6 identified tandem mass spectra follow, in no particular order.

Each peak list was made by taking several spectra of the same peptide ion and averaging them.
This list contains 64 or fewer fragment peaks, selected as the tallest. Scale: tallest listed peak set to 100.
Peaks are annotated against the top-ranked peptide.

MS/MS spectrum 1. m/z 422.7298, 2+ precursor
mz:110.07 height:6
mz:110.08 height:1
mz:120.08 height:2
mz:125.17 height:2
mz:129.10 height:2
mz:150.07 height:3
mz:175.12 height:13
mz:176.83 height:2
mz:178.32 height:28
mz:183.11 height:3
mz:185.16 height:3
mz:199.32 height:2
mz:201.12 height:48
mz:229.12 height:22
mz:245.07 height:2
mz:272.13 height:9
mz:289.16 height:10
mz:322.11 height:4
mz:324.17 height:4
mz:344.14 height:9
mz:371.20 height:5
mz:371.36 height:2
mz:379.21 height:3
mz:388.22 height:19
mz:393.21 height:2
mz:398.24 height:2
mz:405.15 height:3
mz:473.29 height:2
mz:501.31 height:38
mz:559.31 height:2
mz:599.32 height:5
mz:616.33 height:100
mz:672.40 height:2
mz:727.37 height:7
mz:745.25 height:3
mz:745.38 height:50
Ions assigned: y1 at 175.12 | y2 at 289.16 | y3 at 388.22 | y4 at 501.31 | y5 at 616.33 | y6 at 745.38 | b2 at 229.12 | b3 at 344.14 | y2-NH3 at 272.13 | y3-NH3 at 371.20 | y6-H2O at 727.37 | a2 at 201.12 | int. ED at 245.07
Putative IDs:
* VEDLVNR: confident, 99%
Mods: none

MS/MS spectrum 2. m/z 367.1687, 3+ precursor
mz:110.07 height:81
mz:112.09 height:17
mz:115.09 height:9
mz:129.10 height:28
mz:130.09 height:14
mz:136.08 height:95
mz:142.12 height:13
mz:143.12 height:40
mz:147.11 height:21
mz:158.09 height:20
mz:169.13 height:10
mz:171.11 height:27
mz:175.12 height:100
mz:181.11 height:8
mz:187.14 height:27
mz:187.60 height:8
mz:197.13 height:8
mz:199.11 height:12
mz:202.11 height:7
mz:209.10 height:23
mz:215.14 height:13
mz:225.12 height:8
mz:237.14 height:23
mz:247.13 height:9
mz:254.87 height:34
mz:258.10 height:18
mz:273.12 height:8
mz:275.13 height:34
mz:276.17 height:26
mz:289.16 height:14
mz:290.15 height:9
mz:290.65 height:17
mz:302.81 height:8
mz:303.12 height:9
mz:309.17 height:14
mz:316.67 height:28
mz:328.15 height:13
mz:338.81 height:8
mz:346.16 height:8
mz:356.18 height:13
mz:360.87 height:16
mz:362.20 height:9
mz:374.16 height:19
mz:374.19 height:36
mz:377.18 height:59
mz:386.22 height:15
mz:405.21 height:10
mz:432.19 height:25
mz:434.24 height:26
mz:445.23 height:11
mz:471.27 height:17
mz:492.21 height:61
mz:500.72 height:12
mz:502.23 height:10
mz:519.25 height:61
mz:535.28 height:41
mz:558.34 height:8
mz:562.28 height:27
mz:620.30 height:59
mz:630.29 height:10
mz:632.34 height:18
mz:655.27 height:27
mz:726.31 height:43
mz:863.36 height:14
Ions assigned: y1 at 175.12 | y2 at 290.15 | y3 at 377.18 | y4 at 492.21 | y5 at 655.27 | y6 at 726.31 | y7 at 863.36 | y7++ at 432.19 | y8++ at 500.72 | b2 at 237.14 | b3 at 374.19 | b3++ at 187.60 | b4 at 445.23 | y1-NH3 at 158.09 | y2-NH3 at 273.12 | b3-H2O at 356.18 | int. HA-CO at 181.11 | int. HA at 209.10 | int. HH-CO at 247.13 | int. HH at 275.13 | int. HHA at 346.16 | immonium H at 110.07 | immonium R-NH3 at 112.09 | immonium Y at 136.08
Putative IDs:
* VHHAYDSDR: confident, 99%
Mods: none

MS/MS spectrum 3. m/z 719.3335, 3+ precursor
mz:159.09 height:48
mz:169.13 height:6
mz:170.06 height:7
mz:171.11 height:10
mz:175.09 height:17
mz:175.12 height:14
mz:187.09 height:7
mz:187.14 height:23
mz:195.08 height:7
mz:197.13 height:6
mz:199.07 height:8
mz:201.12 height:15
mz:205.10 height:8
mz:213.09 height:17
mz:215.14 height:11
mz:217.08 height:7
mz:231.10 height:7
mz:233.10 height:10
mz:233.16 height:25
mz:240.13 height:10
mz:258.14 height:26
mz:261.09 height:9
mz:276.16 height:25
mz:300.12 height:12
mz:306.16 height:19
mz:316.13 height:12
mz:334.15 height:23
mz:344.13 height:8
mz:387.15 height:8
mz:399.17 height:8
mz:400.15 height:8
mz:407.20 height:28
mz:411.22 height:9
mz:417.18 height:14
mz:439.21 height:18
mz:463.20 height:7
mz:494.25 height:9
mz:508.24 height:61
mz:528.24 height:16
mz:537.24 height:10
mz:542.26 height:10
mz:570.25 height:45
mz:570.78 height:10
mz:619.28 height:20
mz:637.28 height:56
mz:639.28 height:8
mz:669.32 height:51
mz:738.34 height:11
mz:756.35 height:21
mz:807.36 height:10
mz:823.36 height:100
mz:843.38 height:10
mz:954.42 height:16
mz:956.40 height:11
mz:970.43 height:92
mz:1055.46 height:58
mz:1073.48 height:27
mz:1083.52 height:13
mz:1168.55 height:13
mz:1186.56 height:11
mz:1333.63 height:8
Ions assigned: y2 at 276.16 | y3 at 407.20 | y4 at 508.24 | y5 at 637.28 | y6 at 823.36 | y7 at 970.43 | y8 at 1083.52 | y8++ at 542.26 | b2 at 171.11 | b4 at 439.21 | b5 at 570.25 | b6 at 669.32 | b7 at 756.35 | b8 at 843.38 | b10 at 1073.48 | b10++ at 537.24 | b11 at 1186.56 | b12 at 1333.63 | y2-H2O at 258.14 | y5-H2O at 619.28 | b7-H2O at 738.34 | b9-H2O at 954.42 | b10-H2O at 1055.46 | b10-H2O++ at 528.24 | b11-H2O at 1168.55 | a4 at 411.22 | int. TL-CO at 187.14 | int. TL-H2O at 197.13 | int. SE-H2O at 199.07 | int. TM-CO at 205.10 | int. ET-H2O at 213.09 | int. TL at 215.14 | int. SE at 217.08 | int. ET at 231.10 | int. TM at 233.10 | int. ME at 261.09 | int. FW-CO at 306.16 | int. WE at 316.13 | int. FW at 334.15 | int. WET-H2O at 399.17 | int. MHM at 400.15 | int. WET at 417.18 | int. FWE at 463.20 | immonium W at 159.09
Putative IDs:
* VAMHMVSSETLFWETMEK: confident, 99%
Mods: none

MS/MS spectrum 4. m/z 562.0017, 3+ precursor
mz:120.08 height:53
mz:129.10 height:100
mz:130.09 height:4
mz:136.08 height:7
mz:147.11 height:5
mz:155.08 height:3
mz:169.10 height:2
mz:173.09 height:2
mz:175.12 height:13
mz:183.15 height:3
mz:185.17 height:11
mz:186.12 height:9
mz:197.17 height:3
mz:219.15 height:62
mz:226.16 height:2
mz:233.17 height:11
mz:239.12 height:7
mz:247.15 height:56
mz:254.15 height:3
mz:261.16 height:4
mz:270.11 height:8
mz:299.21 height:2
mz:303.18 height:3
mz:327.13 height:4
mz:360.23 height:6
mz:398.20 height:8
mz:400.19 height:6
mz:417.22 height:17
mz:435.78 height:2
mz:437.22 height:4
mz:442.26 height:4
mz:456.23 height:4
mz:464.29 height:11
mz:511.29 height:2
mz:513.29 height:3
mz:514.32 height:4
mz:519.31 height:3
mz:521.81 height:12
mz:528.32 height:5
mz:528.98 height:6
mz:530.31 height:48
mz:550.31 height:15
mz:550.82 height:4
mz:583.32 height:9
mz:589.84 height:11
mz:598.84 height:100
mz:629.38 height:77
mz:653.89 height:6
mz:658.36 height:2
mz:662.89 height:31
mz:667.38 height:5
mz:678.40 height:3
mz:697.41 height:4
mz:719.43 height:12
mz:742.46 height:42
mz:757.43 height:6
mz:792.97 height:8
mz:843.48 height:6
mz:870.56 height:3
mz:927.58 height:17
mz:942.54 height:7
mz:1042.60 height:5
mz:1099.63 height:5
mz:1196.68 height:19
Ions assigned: y1 at 175.12 | y2 at 303.18 | y3 at 417.22 | y4 at 530.31 | y5 at 629.38 | y6 at 742.46 | y7 at 870.56 | y7++ at 435.78 | y8 at 927.58 | y8++ at 464.29 | y9 at 1042.60 | y9++ at 521.81 | y10 at 1099.63 | y11 at 1196.68 | y11++ at 598.84 | y12++ at 662.89 | y12+++ at 442.26 | y13++ at 719.43 | y14++ at 792.97 | y14+++ at 528.98 | b2 at 247.15 | b3 at 360.23 | b7 at 757.43 | b9 at 942.54 | b10++ at 528.32 | y3-NH3 at 400.19 | b10-H2O++ at 519.31 | a2 at 219.15 | int. PG at 155.08 | int. GK at 186.12 | int. KP at 226.16 | int. FI-CO at 233.17 | int. FI at 261.16 | int. PGN(deam) at 270.11 | int. GKI at 299.21 | int. PGN(deam)G at 327.13 | int. KPGN(deam) at 398.20 | immonium F at 120.08
Putative IDs:
* VFIKPGN(deam)GKIVINQR: confident, 99%
Mods: deamidation on N7

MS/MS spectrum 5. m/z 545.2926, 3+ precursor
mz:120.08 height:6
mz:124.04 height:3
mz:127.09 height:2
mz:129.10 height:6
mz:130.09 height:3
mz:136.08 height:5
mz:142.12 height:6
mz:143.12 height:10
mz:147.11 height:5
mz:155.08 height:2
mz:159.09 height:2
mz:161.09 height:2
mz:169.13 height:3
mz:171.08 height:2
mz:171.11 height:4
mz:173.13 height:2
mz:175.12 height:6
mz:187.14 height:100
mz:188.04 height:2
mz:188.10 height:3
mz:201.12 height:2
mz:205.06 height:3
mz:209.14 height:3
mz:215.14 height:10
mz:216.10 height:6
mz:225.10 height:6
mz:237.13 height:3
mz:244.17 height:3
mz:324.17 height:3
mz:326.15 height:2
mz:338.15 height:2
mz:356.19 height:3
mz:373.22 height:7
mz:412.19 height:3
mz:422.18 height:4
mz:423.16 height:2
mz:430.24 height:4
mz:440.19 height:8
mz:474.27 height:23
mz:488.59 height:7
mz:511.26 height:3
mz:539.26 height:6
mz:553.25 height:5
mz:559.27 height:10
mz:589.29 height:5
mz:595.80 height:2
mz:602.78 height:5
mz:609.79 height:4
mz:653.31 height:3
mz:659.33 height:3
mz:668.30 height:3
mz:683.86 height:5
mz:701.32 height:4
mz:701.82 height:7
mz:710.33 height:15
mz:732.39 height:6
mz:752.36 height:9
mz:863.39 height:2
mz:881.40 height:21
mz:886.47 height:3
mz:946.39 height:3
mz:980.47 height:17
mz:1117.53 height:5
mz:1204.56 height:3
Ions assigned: y1 at 147.11 | y11++ at 683.86 | y12++ at 732.39 | y12+++ at 488.59 | b2 at 171.11 | b5 at 511.26 | y1-H2O at 129.10 | y1-NH3 at 130.09 | b7-H2O at 752.36 | a2 at 143.12 | immonium W at 159.09
Putative IDs:
* VAPGWC(cam)VDRPHLVK: probable, 90%
Mods: carbamidomethylation on C6

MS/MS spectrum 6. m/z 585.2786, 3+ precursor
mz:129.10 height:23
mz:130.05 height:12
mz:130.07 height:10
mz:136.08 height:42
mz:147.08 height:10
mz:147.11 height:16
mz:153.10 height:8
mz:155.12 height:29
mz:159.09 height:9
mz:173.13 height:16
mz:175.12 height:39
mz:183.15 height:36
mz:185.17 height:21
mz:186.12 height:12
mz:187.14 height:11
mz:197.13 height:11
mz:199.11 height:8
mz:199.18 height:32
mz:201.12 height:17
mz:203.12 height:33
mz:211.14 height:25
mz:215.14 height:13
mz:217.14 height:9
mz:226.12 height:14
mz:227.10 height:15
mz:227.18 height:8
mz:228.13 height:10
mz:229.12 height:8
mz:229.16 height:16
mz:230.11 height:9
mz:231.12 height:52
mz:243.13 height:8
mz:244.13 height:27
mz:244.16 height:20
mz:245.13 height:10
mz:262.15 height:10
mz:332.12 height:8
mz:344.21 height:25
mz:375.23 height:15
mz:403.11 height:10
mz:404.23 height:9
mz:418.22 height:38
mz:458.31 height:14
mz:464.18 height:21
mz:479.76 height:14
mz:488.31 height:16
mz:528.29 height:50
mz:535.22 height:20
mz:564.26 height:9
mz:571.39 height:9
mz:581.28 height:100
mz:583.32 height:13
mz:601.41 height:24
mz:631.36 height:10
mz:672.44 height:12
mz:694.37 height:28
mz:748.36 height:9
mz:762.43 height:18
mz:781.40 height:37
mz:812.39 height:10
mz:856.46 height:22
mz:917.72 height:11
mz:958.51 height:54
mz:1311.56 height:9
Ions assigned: y1 at 175.12 | y3 at 418.22 | y4 at 581.28 | y5 at 694.37 | y6 at 781.40 | y11 at 1311.56 | b2 at 231.12 | y4-NH3 at 564.26 | a2 at 203.12 | int. MIV at 344.21 | int. GDDD at 403.11 | immonium Y at 136.08 | immonium W at 159.09
Putative IDs:
* VMIVGDDDQSIYGWR: confident, 99%
Mods: none

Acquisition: The sample under study is from Escherichia coli. Which fragmentation method? HCD.